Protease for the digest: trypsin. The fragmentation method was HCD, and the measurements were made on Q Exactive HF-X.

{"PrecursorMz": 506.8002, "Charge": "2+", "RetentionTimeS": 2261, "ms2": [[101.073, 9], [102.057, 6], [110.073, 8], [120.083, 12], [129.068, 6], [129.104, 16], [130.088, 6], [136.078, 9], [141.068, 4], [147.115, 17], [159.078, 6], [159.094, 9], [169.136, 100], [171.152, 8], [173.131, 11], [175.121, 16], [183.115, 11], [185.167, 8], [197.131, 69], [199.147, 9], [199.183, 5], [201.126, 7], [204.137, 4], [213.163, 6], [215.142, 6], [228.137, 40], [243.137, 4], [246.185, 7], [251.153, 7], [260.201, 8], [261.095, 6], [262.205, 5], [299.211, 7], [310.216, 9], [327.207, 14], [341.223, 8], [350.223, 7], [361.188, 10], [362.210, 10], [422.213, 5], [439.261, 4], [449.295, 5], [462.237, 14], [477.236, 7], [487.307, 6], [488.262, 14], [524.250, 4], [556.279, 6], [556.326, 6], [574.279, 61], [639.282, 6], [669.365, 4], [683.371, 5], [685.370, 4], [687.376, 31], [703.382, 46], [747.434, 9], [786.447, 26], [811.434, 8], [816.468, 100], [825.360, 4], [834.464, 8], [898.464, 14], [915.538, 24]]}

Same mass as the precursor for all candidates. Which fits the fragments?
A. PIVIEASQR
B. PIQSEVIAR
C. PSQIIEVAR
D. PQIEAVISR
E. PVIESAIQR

E: PVIESAIQR. Matched b and y fragment ions: 4 for A, 2 for B, 2 for C, 2 for D and 8 for E.

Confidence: very high
Fragment ions: 101.073 Q immonium | 102.057 E immonium | 141.068 internal-SA-H2O | 159.078 internal-SA | 169.136 a2 | 175.121 y1 | 185.167 internal-VI-CO | 197.131 b2 | 213.163 internal-VI | 215.142 internal-IE-CO | 243.137 internal-IE | 310.216 b3 | 439.261 b4 | 487.307 y4 | 556.326 y5-H2O | 685.370 y6-H2O | 703.382 y6 | 816.468 y7 | 915.538 y8